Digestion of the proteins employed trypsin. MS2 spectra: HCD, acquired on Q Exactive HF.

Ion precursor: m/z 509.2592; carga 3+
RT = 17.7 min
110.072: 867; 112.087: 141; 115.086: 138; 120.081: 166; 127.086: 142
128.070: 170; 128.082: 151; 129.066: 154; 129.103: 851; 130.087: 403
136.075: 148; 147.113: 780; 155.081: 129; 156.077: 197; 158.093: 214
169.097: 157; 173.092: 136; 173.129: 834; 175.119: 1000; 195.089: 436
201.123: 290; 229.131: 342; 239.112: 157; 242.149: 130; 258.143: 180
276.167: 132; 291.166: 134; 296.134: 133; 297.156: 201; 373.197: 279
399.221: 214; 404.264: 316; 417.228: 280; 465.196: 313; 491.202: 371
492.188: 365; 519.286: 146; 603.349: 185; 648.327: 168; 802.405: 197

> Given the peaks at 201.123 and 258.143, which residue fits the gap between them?
Between the peaks lies a gap of 57.020, matching glycine (G), for which the residue mass is 57.021.

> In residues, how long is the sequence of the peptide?
A total of 14 residues.

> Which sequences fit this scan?
TVGHTVEGPEDTRK
Confidence: 99%

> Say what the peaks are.
147.113: y1, 404.264: y3, 519.286: y4, 648.327: y5, 373.197: y6(2+), 802.405: y7, 201.123: b2, 258.143: b3, 129.103: y1-H2O, 130.087: y1-NH3, 173.129: a2, 296.134: int. GHT, 110.072: imm(H), 112.087: imm(R-NH3)

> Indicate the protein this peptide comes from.
Probable phosphomannomutase (F52B11.2, Q9XUE6, Caenorhabditis elegans), residues 231 to 244.